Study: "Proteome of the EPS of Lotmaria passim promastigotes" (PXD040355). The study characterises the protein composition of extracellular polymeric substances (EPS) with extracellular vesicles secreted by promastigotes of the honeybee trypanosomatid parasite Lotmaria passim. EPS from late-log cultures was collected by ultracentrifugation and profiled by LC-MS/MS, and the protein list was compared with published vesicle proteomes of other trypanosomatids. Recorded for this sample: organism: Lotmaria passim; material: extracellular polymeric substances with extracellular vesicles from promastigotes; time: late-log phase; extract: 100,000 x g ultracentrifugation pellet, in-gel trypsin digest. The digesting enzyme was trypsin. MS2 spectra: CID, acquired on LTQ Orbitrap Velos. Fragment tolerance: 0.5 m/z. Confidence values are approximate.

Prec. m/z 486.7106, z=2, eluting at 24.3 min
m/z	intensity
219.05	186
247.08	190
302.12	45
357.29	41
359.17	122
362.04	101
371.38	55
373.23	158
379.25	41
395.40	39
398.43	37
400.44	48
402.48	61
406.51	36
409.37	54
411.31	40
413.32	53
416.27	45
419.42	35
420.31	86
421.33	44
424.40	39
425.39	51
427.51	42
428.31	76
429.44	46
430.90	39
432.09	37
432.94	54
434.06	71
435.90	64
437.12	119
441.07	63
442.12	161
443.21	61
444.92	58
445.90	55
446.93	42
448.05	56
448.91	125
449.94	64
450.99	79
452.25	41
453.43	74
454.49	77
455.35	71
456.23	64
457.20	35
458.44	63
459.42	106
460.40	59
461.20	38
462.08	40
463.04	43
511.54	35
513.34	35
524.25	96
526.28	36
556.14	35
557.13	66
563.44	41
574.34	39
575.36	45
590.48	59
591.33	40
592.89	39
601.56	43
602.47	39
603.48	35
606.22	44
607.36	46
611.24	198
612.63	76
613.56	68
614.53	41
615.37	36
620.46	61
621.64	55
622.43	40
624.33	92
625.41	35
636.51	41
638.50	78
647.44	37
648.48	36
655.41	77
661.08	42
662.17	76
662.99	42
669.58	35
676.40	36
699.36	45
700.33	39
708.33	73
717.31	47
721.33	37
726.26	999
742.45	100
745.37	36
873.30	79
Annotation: 437.12 y3 +M[Oxidation]DR; 524.25 y4 +S; 611.24 y5 +S; 726.26 y6 +D; 873.30 y7 +F; 247.08 b2 +VF; 362.04 b3 +D; 219.05 a2
Peptide candidates:
#1 VFDSSM[Oxidation]DR	0.95
PTMs: oxidation on M6
Chemical formula: C39H61N11O16S
Intensity explained: 28%
Bonds covered: 5 of 7
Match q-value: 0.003
Order not shown by the fragments: M6-R8